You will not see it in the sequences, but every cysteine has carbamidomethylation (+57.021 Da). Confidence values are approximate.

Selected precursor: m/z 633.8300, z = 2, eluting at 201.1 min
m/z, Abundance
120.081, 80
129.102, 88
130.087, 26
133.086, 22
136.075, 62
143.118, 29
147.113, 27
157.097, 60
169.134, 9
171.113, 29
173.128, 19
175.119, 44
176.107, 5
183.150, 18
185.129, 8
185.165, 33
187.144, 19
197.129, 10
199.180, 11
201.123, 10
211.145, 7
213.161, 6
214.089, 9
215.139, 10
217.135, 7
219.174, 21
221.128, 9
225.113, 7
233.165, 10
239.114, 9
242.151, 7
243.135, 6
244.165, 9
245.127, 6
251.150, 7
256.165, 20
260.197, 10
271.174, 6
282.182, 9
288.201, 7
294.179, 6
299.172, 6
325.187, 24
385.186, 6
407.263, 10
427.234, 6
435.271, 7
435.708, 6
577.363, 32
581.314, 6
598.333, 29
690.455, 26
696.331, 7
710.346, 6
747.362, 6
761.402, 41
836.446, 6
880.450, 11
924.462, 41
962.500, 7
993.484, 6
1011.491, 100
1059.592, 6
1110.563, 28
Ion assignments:
  175.119 y1 +R
  288.201 y2 +L
  435.271 y3 +F
  598.333 y4 +Y
  761.402 y5 +Y
  924.462 y6 +Y
  1011.491 y7 +S
  1110.563 y8 +V
  157.097 b1 +(+43.01)-L
  256.165 b2 +V
  271.174 y2-NH3
  581.314 y4-NH3
  993.484 y7-H2O
  325.187 b3-H2O
  129.102 a1
  120.081 imm F
  136.075 imm Y
Putative peptide: (+43.01)-LVSYYYFLR
Assignment confidence: very strong
Calculated mass: 1265.6445 Da
Backbone bonds with an ion: 8 of 8
Observed mass: 1265.645 Da

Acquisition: Sampled organism(s): Homo sapiens. The sample: run type: fraction series; strain: HEK293; material: cells; dose: 250 µg peptide; fraction: 06. Peptides were produced with trypsin as the protease. Spectra were acquired by HCD fragmentation.